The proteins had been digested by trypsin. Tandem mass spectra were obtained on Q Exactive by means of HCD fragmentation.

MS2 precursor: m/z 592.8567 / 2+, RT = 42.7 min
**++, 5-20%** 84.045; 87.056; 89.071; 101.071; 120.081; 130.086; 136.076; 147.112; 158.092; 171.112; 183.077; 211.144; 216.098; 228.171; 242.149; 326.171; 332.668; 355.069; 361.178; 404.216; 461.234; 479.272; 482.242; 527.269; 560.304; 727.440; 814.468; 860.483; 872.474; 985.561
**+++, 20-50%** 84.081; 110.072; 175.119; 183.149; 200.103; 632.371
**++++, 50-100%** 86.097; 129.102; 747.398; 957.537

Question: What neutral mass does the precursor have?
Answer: 1183.699 Da = 2 × (m/z − 1.00728).

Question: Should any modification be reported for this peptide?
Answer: No modifications to list.

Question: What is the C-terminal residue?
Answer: Residue: arginine (R).

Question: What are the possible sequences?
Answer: KVPIDTSVLGR
Probability correct: 90%

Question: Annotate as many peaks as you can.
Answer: y1 +R (175.119) | y6 (632.371) | y7 +D (747.398) | y8 +I (860.483) | y9 +P (957.537) | y9++ (479.272) | b2 +KV (228.171) | y1-NH3 (158.092) | b2-NH3 (211.144) | int(PID) (326.171) | Imm-K-NH3 (84.081) | Imm-L/I (86.097)

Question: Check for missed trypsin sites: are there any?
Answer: The number of missed sites is 1: after K1.